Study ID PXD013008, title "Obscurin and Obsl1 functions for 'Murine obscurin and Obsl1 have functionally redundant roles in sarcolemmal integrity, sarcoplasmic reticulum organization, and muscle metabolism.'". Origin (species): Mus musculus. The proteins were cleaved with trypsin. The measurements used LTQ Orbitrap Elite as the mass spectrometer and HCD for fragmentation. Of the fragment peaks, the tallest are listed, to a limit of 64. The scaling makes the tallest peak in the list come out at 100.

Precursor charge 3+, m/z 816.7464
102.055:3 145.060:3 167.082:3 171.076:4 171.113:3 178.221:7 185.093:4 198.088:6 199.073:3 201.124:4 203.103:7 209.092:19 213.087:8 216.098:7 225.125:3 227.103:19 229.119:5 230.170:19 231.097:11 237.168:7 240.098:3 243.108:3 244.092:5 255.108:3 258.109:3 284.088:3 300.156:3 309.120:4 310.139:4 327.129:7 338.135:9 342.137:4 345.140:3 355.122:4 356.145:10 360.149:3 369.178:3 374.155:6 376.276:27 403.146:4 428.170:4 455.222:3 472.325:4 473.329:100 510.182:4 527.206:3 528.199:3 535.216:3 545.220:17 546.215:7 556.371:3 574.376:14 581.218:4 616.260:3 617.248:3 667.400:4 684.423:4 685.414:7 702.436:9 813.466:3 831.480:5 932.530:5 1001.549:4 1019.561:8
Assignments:
y1 +K(tmt): 376.276
y2 +P: 473.329
y2++: 237.168
y3 +T: 574.376
y4 +Q: 702.436
y5 +E: 831.480
y6 +T: 932.530
y7 +S: 1019.561
b3 +(ac)-TTE: 374.155
b5 +NG: 545.220
b6 +A: 616.260
y3-H2O: 556.371
y4-H2O: 684.423
y4-NH3: 685.414
y5-H2O: 813.466
y7-H2O: 1001.549
b2-H2O: 227.103
b3-H2O: 356.145
b5-H2O: 527.206
b5-NH3: 528.199
int(GS): 145.060
int(AV): 171.113
int(SQ-H2O): 198.088
int(SL): 201.124
int(TE-CO): 203.103
int(TE-H2O): 213.087
int(SQ): 216.098
int(VE): 229.119
int(TE): 231.097
int(EQ-H2O): 240.098
int(NGA): 243.108
int(EN): 244.092
int(EQ): 258.109
int(AVE): 300.156
int(TEN-H2O): 327.129
int(TEN): 345.140
int(GSQS): 360.149
imm(E): 102.055
tag ion: 230.170
Rank 1: (ac)-TTENGAVELGSQSLSTEQTPK(tmt) (prob. 99%)
Elemental formula: C99[13C]4H171N26[15N]O41
Precursor mass error: -2.3 ppm
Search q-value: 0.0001
Residues whose order the peaks leave open: T1-E3, N4-G5, V7-L14